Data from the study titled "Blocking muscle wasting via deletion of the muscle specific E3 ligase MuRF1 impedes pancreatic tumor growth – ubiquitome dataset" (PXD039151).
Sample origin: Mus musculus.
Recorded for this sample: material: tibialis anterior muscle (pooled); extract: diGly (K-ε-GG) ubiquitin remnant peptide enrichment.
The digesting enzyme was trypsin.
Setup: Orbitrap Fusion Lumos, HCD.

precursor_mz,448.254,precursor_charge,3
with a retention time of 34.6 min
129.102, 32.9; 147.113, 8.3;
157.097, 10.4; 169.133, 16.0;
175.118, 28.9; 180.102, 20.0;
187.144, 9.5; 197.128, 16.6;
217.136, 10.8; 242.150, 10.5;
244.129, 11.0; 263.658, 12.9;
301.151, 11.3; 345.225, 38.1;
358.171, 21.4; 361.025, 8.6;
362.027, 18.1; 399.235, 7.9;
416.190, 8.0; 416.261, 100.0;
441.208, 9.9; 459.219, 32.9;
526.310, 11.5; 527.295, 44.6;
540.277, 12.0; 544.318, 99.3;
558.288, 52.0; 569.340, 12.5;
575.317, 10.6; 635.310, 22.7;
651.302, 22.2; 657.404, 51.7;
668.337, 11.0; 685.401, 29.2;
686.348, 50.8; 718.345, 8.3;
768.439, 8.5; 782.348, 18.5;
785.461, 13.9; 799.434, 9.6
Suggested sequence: K[GG]DTVQIQAGLR [near certain]
Formula: C56H99N19O19; Theoretical neutral mass: 1341.7365 Da; Share of listed intensity explained: 65%; Protein match: Voltage-dependent L-type calcium channel subunit alpha-1S (Cacna1s, Q02789); Position in protein: 1550-1560; Species: Mus musculus; Order taken from the database: K1-D2, G9-L10
Identified fragments:
175.118	y(1)
345.225	y(3)
416.261	y(4)
544.318	y(5)
657.404	y(6)
785.461	y(7)
358.171	b(2)
459.219	b(3)
558.288	b(4)
686.348	b(5)
799.434	b(6)
399.235	y(4)-NH3
527.295	y(5)-NH3
768.439	y(7)-NH3
441.208	b(3)-H2O
540.277	b(4)-H2O
668.337	b(5)-H2O
242.150	int. QI